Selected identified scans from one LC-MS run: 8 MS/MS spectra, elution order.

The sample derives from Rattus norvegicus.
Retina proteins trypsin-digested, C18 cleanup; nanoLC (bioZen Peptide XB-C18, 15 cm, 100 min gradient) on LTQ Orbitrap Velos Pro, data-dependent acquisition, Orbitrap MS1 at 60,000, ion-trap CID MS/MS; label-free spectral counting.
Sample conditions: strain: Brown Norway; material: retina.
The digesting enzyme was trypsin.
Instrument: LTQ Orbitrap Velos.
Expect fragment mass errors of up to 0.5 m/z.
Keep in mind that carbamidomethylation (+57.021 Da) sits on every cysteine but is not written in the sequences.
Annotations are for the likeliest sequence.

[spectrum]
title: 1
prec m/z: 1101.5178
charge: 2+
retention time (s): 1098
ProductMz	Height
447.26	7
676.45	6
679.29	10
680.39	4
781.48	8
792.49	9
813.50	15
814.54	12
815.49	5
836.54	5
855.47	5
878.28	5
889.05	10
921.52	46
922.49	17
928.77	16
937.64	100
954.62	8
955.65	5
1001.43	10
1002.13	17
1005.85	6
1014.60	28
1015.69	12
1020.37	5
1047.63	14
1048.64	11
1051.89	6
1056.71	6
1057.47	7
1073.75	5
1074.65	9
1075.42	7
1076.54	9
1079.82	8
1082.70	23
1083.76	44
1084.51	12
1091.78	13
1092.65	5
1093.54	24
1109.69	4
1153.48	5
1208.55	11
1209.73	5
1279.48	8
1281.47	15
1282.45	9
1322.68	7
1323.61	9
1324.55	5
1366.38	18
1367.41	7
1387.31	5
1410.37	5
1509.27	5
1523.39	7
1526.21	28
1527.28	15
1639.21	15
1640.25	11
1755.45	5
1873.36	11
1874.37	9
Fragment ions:
- 447.26: y4
- 679.29: y6
- 792.49: y7
- 921.52: y8
- 1093.54: y10
- 1208.55: y11
- 1279.48: y12
- 1366.38: y13
- 889.05: y16++
- 937.64: y17++
- 1001.43: y18++
- 1051.89: y19++
- 676.45: b6
- 836.54: b7
- 1281.47: b12
- 1410.37: b13
- 878.28: b16++
- 1014.60: b19++
- 680.39: y6 13C
- 922.49: y8 13C
- 1209.73: y11 13C
- 1282.45: b12 13C
- 1367.41: y13 13C
Interpretation: VTKPHLCSADGDEITMANSR
P(correct): 0.99
Monoisotopic mass: 2201.0205 Da | Protein's organism: Rattus norvegicus | Observed mass: 2201.021 Da

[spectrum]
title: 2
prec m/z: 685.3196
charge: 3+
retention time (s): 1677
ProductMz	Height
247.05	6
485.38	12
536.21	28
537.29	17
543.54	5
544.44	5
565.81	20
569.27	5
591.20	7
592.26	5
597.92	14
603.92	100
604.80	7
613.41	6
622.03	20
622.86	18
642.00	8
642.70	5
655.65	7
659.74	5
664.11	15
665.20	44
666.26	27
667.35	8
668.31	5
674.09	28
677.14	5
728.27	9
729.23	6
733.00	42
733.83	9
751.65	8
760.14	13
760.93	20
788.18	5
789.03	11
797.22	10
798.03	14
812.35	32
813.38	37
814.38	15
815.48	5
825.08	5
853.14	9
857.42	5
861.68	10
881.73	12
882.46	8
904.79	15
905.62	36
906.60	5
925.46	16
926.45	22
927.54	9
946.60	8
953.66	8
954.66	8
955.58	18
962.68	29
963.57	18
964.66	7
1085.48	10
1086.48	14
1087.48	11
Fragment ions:
- 536.21: y5
- 665.20: y6
- 812.35: y7
- 925.46: y8
- 1085.48: y9
- 664.11: y11++
- 797.22: y13++
- 904.79: y15++
- 247.05: b2
- 591.20: b5
- 728.27: b6
- 485.38: b8++
- 622.03: b10++
- 760.14: b12++
- 954.66: b16++
Interpretation: MDSQEHKICLFEGANFK
P(correct): 0.99
Monoisotopic mass: 2052.9397 Da | Protein's organism: Rattus norvegicus | Observed mass: 2052.937 Da

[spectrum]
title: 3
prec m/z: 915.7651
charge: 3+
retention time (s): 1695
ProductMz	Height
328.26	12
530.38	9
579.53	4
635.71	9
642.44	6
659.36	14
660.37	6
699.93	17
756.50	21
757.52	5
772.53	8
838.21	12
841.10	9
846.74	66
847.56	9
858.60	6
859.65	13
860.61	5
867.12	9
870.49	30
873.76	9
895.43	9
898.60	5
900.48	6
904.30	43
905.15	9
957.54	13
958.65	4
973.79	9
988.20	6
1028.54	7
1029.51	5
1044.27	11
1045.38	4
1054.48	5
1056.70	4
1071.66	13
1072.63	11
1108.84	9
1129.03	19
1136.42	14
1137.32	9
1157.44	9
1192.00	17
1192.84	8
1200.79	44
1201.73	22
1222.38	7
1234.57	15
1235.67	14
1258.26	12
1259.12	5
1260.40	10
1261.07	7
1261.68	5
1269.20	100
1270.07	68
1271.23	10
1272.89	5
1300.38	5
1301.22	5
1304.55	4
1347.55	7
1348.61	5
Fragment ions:
- 530.38: y4
- 659.36: y5
- 772.53: y6
- 900.48: y7
- 957.54: y8
- 1071.66: y9
- 1234.57: y10
- 1347.55: y11
- 859.65: y14++
- 1136.42: y18++
- 1200.79: y19++
- 1269.20: y20++
- 846.74: y20+++
- 1304.55: y21++
- 870.49: y21+++
- 1157.44: b9
- 635.71: b10++
- 699.93: b11++
- 756.50: b12++
- 838.21: b13++
- 1044.27: b17++
- 1108.84: b18++
- 1300.38: b21++
- 867.12: b21+++
- 642.44: y5-NH3
- 1054.48: y9-NH3
- 328.26: b3-H2O
- 660.37: y5 13C
- 958.65: y8 13C
- 1072.63: y9 13C
- 1235.67: y10 13C
- 1348.61: y11 13C
Interpretation: HAHECYDDEIQLYNGQIENLRK
P(correct): 0.99
Monoisotopic mass: 2744.2613 Da | Protein's organism: Rattus norvegicus | Observed mass: 2744.273 Da

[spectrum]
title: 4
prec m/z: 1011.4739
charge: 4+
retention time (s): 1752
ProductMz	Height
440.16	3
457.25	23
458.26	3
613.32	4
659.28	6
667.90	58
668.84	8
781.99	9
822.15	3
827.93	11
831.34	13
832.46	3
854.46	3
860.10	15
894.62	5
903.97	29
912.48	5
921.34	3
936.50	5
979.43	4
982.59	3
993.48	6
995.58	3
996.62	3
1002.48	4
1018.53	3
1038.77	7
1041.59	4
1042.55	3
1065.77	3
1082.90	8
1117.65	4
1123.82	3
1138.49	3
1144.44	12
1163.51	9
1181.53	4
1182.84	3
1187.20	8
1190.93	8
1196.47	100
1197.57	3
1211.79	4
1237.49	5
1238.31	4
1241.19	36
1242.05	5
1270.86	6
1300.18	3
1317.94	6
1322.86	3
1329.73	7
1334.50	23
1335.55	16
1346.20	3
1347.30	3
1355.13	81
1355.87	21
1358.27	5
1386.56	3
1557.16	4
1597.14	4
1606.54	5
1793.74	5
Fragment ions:
- 457.25: y4
- 613.32: y6
- 912.48: y9
- 1041.59: y10
- 1237.49: y12
- 1334.50: y13
- 667.90: y13++
- 781.99: y15++
- 1241.19: b24++
- 827.93: b24+++
- 860.10: b25+++
- 1355.13: b26++
- 903.97: b26+++
- 1144.44: b33+++
- 1163.51: b34+++
- 1793.74: b35++
- 1196.47: b35+++
- 440.16: y4-NH3
- 458.26: y4 13C
- 1042.55: y10 13C
- 1238.31: y12 13C
- 1335.55: y13 13C
Interpretation: GGVVVSIEEDSMHHDGHVEPSPGQPMPPVENGQGVPQGR
P(correct): 0.90
Monoisotopic mass: 4041.8698 Da | Protein's organism: Rattus norvegicus | Observed mass: 4041.866 Da

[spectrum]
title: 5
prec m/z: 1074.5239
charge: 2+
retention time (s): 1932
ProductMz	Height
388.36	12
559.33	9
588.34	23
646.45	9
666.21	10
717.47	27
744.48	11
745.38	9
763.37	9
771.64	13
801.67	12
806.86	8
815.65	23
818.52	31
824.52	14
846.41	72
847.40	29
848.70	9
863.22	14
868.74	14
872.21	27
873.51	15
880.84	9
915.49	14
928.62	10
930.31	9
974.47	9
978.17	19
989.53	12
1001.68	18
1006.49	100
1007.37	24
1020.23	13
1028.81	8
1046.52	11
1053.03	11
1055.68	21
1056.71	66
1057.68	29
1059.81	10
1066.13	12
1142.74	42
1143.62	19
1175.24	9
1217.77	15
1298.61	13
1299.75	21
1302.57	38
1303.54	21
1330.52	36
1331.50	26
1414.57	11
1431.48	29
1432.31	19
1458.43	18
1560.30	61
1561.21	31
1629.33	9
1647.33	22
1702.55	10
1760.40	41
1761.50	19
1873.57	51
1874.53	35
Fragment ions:
- 388.36: y3
- 588.34: y5
- 818.52: y7
- 1142.74: y10
- 1302.57: y11
- 559.33: b4
- 646.45: b5
- 846.41: b7
- 1006.49: b8
- 1330.52: b11
- 824.52: b14++
- 880.84: b15++
- 1873.57: b16
- 1001.68: b17++
- 717.47: y6 or b6
- 1414.57: b12-NH3 or y12-NH3
- 1431.48: b12 or y12
- 847.40: b7 13C
- 1007.37: b8 13C
- 1143.62: y10 13C
- 1303.54: y11 13C
- 1331.50: b11 13C
- 1874.53: b16 13C
Interpretation: RCELSAECPNLTESLLQK
P(correct): 0.99
Monoisotopic mass: 2147.0351 Da | Protein's organism: Rattus norvegicus | Observed mass: 2147.033 Da

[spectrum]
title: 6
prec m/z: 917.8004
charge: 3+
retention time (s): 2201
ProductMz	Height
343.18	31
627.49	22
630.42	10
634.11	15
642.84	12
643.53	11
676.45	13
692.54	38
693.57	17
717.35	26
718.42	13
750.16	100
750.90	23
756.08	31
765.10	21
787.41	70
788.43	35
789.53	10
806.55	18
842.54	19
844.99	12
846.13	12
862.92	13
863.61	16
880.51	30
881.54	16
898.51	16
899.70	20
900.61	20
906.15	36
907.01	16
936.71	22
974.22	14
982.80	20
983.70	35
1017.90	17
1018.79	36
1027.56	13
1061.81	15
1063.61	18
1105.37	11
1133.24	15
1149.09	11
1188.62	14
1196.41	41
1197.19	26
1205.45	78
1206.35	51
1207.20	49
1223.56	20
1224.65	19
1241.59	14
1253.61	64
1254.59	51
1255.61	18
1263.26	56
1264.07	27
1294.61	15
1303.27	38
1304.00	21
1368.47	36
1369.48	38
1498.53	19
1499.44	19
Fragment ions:
- 343.18: y3
- 630.42: y6
- 717.35: y7
- 880.51: y8
- 1027.56: y9
- 1253.61: y11
- 627.49: y11++
- 676.45: b6
- 642.84: b12++
- 692.54: b13++
- 750.16: b14++
- 862.92: b16++
- 936.71: b17++
- 1017.90: b18++
- 1061.81: b19++
- 1105.37: b20++
- 1205.45: b22++
- 842.54: y15-H2O++
- 718.42: y7 13C
- 881.54: y8 13C
- 1254.59: y11 13C
Interpretation: GRHILVTGESSFVDPEFYSSSIPAR
P(correct): 0.90
Monoisotopic mass: 2750.3664 Da | Protein's organism: Rattus norvegicus | Observed mass: 2750.379 Da

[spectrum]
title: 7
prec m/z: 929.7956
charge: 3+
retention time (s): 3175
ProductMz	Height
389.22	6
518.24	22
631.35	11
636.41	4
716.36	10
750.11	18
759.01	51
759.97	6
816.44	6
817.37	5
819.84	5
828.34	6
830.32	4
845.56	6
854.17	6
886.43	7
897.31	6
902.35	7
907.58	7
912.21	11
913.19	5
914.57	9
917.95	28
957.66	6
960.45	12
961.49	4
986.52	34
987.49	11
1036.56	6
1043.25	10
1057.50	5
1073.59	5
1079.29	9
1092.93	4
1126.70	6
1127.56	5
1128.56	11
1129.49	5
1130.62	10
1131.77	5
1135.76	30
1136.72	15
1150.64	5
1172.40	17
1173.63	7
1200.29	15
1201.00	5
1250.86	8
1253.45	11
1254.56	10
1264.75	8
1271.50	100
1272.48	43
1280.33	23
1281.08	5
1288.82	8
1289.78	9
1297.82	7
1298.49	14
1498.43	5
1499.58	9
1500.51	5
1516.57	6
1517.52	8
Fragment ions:
- 389.22: y3
- 518.24: y4
- 631.35: y5
- 845.56: y7
- 960.45: y8
- 1073.59: y9
- 1130.62: y10
- 1288.82: y12
- 759.01: y14++
- 828.34: b8
- 1057.50: b10
- 1172.40: b11
- 1271.50: b12
- 1499.58: b14
- 914.57: b18++
- 1079.29: b21++
- 1135.76: b22++
- 1200.29: b23++
- 907.58: y17-H2O++
- 1264.75: y24-H2O++
- 750.11: y14-H2O++ or b14++
- 961.49: y8 13C
- 1131.77: y10 13C
- 1272.48: b12 13C
- 1500.51: b14 13C
Interpretation: QLAGSELEQTDVPMGTGLDDVLETIR
P(correct): 0.90
Monoisotopic mass: 2786.3644 Da | Observed mass: 2786.365 Da

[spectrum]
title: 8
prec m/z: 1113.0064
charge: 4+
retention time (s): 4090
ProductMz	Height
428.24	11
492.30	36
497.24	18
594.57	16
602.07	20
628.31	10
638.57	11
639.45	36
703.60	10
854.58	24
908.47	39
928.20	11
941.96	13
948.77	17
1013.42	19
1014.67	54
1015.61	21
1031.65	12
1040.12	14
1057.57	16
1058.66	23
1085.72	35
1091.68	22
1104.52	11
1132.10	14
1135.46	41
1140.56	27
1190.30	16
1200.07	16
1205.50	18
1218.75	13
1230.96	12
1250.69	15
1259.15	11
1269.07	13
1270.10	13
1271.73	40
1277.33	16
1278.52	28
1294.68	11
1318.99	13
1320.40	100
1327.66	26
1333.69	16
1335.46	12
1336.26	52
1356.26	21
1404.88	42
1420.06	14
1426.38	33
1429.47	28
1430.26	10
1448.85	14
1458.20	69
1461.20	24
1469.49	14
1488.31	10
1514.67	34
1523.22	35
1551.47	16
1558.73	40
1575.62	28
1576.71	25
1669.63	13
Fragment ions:
- 492.30: y4
- 639.45: y5
- 854.58: y7
- 1014.67: y8
- 1514.67: y13
- 1085.72: y19++
- 1135.46: y20++
- 1278.52: y23++
- 1336.26: y24++
- 1429.47: y25++
- 1523.22: y27++
- 1558.73: y28++
- 428.24: b4
- 908.47: b8
- 1205.50: b11
- 1333.69: b12
- 1140.56: b21++
- 1320.40: b36+++
- 1277.33: b24-H2O++
- 1015.61: y8 13C
Interpretation: KGELSDDYPSLQAMGWDGTEVGSFHVQSGAWVCSQFPGYR
P(correct): 0.90
Monoisotopic mass: 4447.9903 Da | Protein's organism: Rattus norvegicus | Observed mass: 4447.996 Da